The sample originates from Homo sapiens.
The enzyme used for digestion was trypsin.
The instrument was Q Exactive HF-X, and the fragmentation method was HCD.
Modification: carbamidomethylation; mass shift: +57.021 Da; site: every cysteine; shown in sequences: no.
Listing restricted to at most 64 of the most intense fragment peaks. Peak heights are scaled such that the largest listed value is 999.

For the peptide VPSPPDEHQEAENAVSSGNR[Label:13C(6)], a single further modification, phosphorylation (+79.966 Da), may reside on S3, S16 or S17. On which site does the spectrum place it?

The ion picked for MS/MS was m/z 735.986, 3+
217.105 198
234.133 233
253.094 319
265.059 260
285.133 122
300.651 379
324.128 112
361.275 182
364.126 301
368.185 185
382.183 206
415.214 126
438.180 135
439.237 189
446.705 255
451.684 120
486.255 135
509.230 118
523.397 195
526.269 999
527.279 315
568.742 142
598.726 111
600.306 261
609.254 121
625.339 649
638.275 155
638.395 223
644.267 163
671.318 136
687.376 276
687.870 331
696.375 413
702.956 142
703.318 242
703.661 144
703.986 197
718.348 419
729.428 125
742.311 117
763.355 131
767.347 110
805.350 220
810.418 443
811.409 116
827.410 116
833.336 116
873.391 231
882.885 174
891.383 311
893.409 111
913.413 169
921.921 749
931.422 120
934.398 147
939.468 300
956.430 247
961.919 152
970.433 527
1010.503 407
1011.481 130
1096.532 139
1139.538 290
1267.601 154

Judged by y5 at 526.269, y6 at 625.339 and y17 2+ at 921.921, the fit is to S3 and not to S16. ion(s): y5 at 526.269, y6 at 625.339 and y17 2+ at 921.921 | fits: S3 | does not fit: S17. The residue carrying it is S3: VPS[Phospho]PPDEHQEAENAVSSGNR[Label:13C(6)].

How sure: almost certain, 99%
Fragment matches:
  364.126 b3
  439.237 y4
  526.269 y5
  598.726 b10 2+
  625.339 y6
  696.375 y7
  703.318 prec-H3PO4 3+
  767.347 y14 2+
  810.418 y8
  873.391 y16 2+
  913.413 y17-NH3 2+
  921.921 y17 2+
  939.468 y9
  956.430 y18-H3PO4 2+
  1010.503 y10
  1139.538 y11
  1267.601 y12